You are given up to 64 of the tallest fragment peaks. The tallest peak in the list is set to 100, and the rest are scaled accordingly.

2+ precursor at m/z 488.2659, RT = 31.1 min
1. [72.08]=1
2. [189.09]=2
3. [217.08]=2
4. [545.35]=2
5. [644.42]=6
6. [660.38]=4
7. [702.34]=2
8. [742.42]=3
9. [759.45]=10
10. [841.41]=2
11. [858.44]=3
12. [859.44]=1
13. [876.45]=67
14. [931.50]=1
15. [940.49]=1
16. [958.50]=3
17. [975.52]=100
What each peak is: {"644.42": "y5", "759.45": "y6", "217.08": "b2", "702.34": "b6", "858.44": "b7", "742.42": "y6-NH3", "841.41": "b7-NH3", "189.09": "a2", "975.52": "precursor", "72.08": "imm. V"}
Putative IDs:
  SEDRTIRV - 90%
Modified residues: none
Chemical formula: C39H70N14O15
Theoretical neutral mass: 974.5145 Da
Error: +2.8 ppm
Intensity explained: 62%
Cleavages seen: 4 of 7
From protein: WD repeat and FYVE domain-containing protein 1 (WDFY1, Q8IWB7)
Residues: 43-50

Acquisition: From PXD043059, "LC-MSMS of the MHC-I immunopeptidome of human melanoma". Source species: Homo sapiens. Conditions of this sample: extract: MHC class I immunoprecipitated peptides. The peptides under study were measured in the absence of a protease digestion step. Instrument used: orbitrap.